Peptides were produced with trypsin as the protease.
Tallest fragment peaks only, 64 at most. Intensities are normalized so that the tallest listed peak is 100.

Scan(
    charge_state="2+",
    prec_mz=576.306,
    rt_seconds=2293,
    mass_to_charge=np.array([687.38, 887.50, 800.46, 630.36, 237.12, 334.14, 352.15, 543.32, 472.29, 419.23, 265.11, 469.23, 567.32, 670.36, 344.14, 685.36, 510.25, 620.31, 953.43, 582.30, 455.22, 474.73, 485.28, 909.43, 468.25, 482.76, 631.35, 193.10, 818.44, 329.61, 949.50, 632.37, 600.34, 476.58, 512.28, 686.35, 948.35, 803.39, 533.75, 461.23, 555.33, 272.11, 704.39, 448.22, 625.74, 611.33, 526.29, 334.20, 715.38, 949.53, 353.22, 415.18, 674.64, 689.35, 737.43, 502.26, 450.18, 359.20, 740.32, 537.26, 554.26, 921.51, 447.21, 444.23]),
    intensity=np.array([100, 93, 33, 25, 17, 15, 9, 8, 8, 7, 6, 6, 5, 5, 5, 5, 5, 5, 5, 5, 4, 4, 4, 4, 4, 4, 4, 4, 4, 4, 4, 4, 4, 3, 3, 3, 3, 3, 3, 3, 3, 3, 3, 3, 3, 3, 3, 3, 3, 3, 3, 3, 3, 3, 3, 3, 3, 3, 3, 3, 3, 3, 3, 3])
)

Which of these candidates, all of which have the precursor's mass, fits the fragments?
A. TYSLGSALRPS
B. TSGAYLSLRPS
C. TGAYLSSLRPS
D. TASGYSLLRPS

Answer: A

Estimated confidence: 99%
Peak annotations: a2 at 237.12, b2 at 265.11, b3-H2O at 334.14, b3 at 352.15, y3 at 359.20, y4 at 472.29, y5-NH3 at 526.29, y5 at 543.32, y6 at 630.36, y7-NH3 at 670.36, y7 at 687.38, y8 at 800.46, y9 at 887.50, a9 at 921.51, b9 at 949.50